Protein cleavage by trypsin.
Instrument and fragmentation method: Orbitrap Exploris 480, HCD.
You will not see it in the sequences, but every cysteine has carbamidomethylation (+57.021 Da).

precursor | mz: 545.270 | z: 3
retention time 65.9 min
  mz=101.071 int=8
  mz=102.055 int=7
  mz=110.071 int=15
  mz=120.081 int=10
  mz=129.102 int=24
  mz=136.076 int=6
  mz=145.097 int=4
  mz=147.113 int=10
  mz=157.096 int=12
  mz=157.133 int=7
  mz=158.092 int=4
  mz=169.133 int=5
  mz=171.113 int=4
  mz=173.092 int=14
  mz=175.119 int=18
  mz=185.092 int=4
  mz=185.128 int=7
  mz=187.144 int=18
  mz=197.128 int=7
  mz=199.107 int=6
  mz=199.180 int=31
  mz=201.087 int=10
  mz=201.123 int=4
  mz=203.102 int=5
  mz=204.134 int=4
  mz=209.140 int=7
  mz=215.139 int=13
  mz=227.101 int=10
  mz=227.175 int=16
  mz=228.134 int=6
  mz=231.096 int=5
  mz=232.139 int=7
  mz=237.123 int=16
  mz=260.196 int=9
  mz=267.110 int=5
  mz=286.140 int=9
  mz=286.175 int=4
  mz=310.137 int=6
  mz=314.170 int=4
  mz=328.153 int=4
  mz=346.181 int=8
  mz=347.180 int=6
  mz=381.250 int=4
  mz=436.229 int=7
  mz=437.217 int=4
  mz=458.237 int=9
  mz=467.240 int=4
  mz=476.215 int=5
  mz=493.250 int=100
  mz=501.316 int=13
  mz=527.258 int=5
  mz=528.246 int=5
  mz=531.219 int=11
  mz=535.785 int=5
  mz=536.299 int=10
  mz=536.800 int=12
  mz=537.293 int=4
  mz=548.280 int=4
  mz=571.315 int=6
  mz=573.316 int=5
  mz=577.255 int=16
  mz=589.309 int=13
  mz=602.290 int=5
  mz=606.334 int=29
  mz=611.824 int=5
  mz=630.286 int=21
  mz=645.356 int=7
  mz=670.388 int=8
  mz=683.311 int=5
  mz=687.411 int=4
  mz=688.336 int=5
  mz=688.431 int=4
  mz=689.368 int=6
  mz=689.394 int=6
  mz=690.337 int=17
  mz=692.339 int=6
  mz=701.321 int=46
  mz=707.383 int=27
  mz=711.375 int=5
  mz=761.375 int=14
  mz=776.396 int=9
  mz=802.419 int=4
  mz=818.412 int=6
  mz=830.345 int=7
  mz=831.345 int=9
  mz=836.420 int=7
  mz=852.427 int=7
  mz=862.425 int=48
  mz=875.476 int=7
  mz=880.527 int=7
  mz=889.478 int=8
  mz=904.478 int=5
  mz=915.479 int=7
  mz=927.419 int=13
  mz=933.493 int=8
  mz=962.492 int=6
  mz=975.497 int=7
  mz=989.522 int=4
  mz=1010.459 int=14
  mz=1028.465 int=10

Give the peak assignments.
y1 175.119, y3 436.229, y4 493.250, y5 606.334, y6 707.383, y7 836.420, y8 2+ 467.240, b4 531.219, b5 630.286, b6 701.321, b8 927.419, b9 1028.465, y1-NH3 158.092, y5-NH3 589.309, y6-H2O 689.368, y7-H2O 818.412, y8-H2O 2+ 458.237, y11-H2O 2+ 611.824, b6-H2O 683.311, b9-H2O 1010.459, a2 237.123, a5 602.290, internal-VA 171.113, internal-TI-CO 187.144, internal-TI-H2O 197.128, internal-PE-CO 199.107, internal-ET-CO 203.102, internal-TI 215.139, internal-PE 227.101, internal-ET 231.096, internal-EH 267.110, imm E 102.055, imm H 110.071, imm F 120.081, imm Y 136.076

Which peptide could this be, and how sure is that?
TYEHVAPETIGNFR
Certainty: very high, 99%
Probably mixed in: GVAPVSNQPLVAQQPK (3+, m/z 544.98): y1 147.113, b2 157.096, b3 228.134, y5 571.315, y6 670.388, y8 880.527